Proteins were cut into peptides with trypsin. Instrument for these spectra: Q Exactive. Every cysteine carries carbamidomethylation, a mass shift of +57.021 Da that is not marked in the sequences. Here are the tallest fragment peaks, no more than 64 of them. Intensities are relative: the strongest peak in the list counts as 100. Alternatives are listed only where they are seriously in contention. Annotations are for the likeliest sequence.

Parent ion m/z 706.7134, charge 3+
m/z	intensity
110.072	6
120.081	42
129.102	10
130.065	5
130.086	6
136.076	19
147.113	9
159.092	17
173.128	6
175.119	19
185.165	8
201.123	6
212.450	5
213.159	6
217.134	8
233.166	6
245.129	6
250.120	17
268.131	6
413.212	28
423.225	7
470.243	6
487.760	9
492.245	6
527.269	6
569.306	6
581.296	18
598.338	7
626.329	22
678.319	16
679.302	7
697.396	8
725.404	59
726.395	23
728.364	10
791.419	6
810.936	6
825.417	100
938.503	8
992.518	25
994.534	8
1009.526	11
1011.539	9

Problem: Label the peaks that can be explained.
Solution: Imm-F 120.081; y1-18 129.102; y1-17 130.086; y1 147.113; Imm-W 159.092; internal-PF-28 217.134; internal-PF 245.129; y7(2+) 413.212; y3 423.225; b4 470.243; b5 569.306; y5 581.296; a6 598.338; b6 626.329; b7 725.404; y6 728.364; y7 825.417; y8 938.503; b10-18 992.518; y9 1009.526

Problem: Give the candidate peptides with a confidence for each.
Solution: VPSWVGVPTSVAIPFGTFEK, probability 99%

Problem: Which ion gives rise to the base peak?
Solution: The ion observed at m/z 825.417 is y7. It represents the last 7 residues (PFGTFEK), charge 1+.

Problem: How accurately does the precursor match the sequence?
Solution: The theoretical value, m/z 706.7139, yields a relative error of -0.6 ppm.